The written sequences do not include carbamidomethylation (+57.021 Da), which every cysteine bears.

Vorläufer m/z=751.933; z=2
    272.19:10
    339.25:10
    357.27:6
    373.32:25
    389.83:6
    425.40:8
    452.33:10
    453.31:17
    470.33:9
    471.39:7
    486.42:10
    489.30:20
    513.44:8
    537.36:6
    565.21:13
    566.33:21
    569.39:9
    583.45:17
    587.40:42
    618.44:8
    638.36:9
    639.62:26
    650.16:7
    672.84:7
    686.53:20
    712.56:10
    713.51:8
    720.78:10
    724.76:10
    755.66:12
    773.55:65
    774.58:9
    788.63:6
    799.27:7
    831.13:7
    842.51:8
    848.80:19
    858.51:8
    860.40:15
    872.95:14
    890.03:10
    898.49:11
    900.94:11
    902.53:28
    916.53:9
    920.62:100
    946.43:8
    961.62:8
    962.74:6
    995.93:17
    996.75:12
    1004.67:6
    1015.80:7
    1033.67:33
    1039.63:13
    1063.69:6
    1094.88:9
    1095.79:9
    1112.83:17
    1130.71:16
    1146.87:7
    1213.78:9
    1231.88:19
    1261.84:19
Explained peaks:
  272.19 y2
  339.25 b3-H2O
  357.27 b3
  373.32 y3
  452.33 b4-H2O
  453.31 b4-NH3
  470.33 b4
  486.42 y4
  566.33 b5-NH3
  569.39 y5-H2O
  583.45 b5
  587.40 y5
  686.53 y6
  712.56 b6-H2O
  773.55 y7
  774.58 y7 iso1
  916.53 b8
  920.62 y8
  1015.80 y9-H2O
  1033.67 y9
  1130.71 b10
  1146.87 y10
  1213.78 b11-H2O
  1231.88 b11
  1261.84 y11
Suggested sequence: QLDLLFSVTLTPR
Chance of being right: 99%
Modified residues: none
Formula: C69H115N17O20
Calculated monoisotopic mass: 1501.8504 Da
Share of listed intensity explained: 55%
Bonds covered: 10 of 12
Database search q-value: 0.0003
Protein match: CUB domain-containing protein 1 (CDCP1, Q9H5V8)
Position in protein: 650-662
Neutral mass: 1501.851 Da

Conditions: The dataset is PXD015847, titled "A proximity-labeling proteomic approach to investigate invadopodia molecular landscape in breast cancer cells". The sample is from Homo sapiens. Sample details: strain: MDA-MB-231; material: cells; extract: avidin pulldown of biotinylated proteins. The digesting enzyme was trypsin. Data acquired on LTQ Orbitrap Velos. Fragments were measured at unit resolution, so match them within 0.5 m/z.